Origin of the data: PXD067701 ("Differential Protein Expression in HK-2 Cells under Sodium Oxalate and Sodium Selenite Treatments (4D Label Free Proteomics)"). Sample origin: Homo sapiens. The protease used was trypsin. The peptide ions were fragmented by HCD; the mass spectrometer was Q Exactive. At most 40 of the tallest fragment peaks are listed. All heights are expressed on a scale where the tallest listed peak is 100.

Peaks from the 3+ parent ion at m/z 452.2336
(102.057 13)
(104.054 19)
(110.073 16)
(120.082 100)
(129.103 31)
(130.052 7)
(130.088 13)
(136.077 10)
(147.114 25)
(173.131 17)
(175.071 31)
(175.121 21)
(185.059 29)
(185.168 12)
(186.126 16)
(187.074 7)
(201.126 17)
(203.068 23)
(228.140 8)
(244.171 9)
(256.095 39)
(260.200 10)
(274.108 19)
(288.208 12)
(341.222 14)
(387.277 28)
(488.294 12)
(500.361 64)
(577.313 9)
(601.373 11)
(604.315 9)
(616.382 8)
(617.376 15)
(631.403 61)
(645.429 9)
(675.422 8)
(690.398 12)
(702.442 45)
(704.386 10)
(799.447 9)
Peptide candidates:
1. FGEEEFKFPPK (95%)
Modified residues: none; Molecular formula: C66H91N13O18; Matched intensity: 28%; Backbone bonds with an ion: 6 of 10; Source protein: ATP-dependent RNA helicase DDX1 (DDX1, Q92499); Precursor neutral mass: 1353.679 Da
Peak assignments:
(102.057 13) "imm E"
(104.054 19) "?"
(110.073 16) "?"
(120.082 100) "imm F"
(129.103 31) "y1-H2O"
(130.052 7) "?"
(130.088 13) "y1-NH3"
(136.077 10) "?"
(147.114 25) "y1"
(173.131 17) "?"
(175.071 31) "?"
(175.121 21) "?"
(185.059 29) "?"
(185.168 12) "?"
(186.126 16) "?"
(187.074 7) "?"
(201.126 17) "?"
(203.068 23) "?"
(228.140 8) "?"
(244.171 9) "y2"
(256.095 39) "?"
(260.200 10) "?"
(274.108 19) "?"
(288.208 12) "?"
(341.222 14) "y3"
(387.277 28) "?"
(488.294 12) "y4"
(500.361 64) "?"
(577.313 9) "?"
(601.373 11) "?"
(604.315 9) "y10^2"
(616.382 8) "y5"
(617.376 15) "?"
(631.403 61) "?"
(645.429 9) "?"
(675.422 8) "?"
(690.398 12) "?"
(702.442 45) "?"
(704.386 10) "?"
(799.447 9) "?"